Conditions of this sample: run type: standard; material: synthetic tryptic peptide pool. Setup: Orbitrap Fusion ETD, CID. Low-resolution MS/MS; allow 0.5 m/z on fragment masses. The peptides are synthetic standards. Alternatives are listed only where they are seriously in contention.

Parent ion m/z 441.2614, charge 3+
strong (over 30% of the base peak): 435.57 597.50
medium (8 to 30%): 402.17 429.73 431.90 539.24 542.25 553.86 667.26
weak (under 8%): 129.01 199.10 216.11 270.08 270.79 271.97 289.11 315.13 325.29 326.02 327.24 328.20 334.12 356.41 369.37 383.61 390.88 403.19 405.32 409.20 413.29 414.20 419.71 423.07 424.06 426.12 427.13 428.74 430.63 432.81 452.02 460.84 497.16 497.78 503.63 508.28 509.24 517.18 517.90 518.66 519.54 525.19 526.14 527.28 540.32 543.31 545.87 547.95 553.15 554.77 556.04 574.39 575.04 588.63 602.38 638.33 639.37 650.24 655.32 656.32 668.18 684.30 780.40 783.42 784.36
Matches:
  KSINVIQHINR 99%
Modified residues: none; Explained intensity: 75%; Backbone bonds with an ion: 9 of 10; Order not shown by the fragments: N4-V5
Explained peaks: 435.57 p-H2O^3 | 597.50 y10^2 | 539.24 y4 | 553.86 y9^2 | 431.90 y7-NH3^2 | 667.26 y5 | 542.25 b5 | 402.17 y3 | 497.16 y8^2 | 460.84 b8^2 | 289.11 y2 | 525.19 b5-NH3 | 668.18 y5 13C | 655.32 b6 | 270.08 y4^2 | 780.40 y6 | 540.32 y4 13C | 390.88 y6^2 | 783.42 b7 | 574.39 b10^2 | 543.31 b5 13C | 328.20 b6^2 | 517.18 b9^2 | 403.19 y3 13C | 526.14 b5-NH3 13C | 656.32 b6 13C | 784.36 b7 13C